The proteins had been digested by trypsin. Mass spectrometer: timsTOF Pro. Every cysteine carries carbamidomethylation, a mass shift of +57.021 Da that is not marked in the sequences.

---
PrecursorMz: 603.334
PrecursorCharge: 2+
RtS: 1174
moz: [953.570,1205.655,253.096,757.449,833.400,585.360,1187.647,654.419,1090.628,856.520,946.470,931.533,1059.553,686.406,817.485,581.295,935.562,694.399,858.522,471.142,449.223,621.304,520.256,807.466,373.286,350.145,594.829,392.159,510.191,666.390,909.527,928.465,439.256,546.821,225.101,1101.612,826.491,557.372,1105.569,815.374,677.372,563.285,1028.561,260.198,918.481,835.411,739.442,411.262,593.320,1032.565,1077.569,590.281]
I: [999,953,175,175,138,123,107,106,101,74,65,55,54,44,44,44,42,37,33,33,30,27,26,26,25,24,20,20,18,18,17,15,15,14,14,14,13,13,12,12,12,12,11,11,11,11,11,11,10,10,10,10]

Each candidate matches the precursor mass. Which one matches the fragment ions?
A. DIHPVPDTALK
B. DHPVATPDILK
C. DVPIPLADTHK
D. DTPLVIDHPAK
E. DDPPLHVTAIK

It is B, DHPVATPDILK. b and y ions matched in the spectrum: 4 for A, 15 for B, 2 for C, 2 for D and 4 for E.

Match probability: 99%
Ion assignments:
225.101 a2
253.096 b2
260.198 y2
350.145 b3
373.286 y3
439.256 internal-PDIL
449.223 b4
520.256 b5
581.295 internal-PVATPD
585.360 y5
594.829 p-NH3++
621.304 b6
686.406 y6
739.442 y7-H2O
757.449 y7
815.374 b8-H2O
833.400 b8
856.520 y8
928.465 b9-H2O
935.562 y9-H2O
946.470 b9
953.570 y9
1059.553 b10
1090.628 y10
1205.655 p